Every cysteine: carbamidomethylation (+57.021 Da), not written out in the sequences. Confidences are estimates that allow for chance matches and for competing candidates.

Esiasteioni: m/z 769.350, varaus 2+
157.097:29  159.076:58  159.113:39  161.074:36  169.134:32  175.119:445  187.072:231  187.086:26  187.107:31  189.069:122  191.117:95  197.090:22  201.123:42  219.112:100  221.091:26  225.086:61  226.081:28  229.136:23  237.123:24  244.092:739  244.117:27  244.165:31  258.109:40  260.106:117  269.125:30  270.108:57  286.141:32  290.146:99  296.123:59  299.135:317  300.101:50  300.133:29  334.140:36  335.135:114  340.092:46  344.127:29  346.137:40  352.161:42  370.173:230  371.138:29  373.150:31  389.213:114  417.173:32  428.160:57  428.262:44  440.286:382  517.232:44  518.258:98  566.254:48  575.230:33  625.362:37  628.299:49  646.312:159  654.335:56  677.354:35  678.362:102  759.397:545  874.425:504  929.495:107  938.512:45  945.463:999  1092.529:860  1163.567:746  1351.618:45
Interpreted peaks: y1 = 175.119 | y2 = 290.146 | y3 = 389.213 | y4 = 518.258 | y5 = 646.312 | y6 = 759.397 | y7 = 874.425 | y8 = 945.463 | y9 = 1092.529 | y10 = 1163.567 | y12 = 1351.618 | b2 = 187.072 | b3 = 244.092 | y5-H2O = 628.299 | b3-H2O = 226.081 | b5-H2O = 428.160 | b6-H2O = 575.230 | a2 = 159.076 | internal-GM-CO = 161.074 | internal-GM = 189.069 | internal-AF-CO = 191.117 | internal-AF = 219.112 | internal-QE = 258.109 | internal-GMA = 260.106 | internal-FAD = 334.140
Proposed peptides:
1. GEGMAFADLQEVDR (very high, 99%)
Explained intensity: 72% | Bond coverage: 12 of 13 | Protein: DNA-directed RNA polymerase subunit beta' (rpoC, Q9HWC9) | Location: 522-535 | Protein's organism: Pseudomonas aeruginosa | Measured neutral mass: 1536.685 Da

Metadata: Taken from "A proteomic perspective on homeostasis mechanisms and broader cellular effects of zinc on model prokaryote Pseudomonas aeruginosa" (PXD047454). Taxonomy: Pseudomonas aeruginosa PAO1. The sample: material: cells; medium: M9 minimal medium; time: 16 h (mid-log phase). The proteins were cleaved with trypsin. For these measurements the instrument was Q Exactive.